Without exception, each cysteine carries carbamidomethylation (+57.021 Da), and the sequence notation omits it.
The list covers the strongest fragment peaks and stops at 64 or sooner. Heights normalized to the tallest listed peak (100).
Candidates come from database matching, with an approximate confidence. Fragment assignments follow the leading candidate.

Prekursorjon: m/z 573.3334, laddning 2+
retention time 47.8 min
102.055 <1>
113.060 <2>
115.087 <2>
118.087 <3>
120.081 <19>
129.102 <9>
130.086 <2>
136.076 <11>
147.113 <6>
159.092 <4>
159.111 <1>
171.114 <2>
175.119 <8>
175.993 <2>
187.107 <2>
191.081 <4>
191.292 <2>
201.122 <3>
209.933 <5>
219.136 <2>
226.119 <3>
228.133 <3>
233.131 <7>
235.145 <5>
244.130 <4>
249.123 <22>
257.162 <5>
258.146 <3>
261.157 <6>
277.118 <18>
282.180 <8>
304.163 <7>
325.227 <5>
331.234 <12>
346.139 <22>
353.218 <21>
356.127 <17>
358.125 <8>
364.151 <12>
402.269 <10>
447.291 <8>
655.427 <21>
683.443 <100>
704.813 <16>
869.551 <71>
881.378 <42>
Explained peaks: 147.113 -> y1 +K, 331.234 -> y3 +LA, 402.269 -> y4 +A, 683.443 -> y7 +PAL, 869.551 -> y9 +SV, 277.118 -> b2 +FE, 364.151 -> b3 +S, 129.102 -> y1-H2O, 130.086 -> y1-NH3, 201.122 -> y2-NH3, 346.139 -> b3-H2O, 249.123 -> a2, 159.111 -> internal-SV-CO, 187.107 -> internal-SV, 282.180 -> internal-PAL, 353.218 -> internal-PALA, 102.055 -> imm E, 120.081 -> imm F
Call: FESVPALALAK
How sure: 0.99
Could also be: none
Modified residues: none; Elemental formula: C54H88N12O15; Precursor mass error: +2.6 ppm; Bond coverage: 6 of 10; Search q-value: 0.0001; Protein match: Ribosome production factor 2 homolog (CHLRE_03g197000v5, A8IWU0); Protein's organism: Chlamydomonas reinhardtii; Neutral mass: 1144.652 Da; Order not fixed by the main ion series: F1-E2, P5-L7, L9-A10

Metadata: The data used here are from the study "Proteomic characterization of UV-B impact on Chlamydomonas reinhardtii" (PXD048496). The sample was sourced from Chlamydomonas reinhardtii. Digestion enzyme: trypsin. Spectrometer: Q Exactive HF.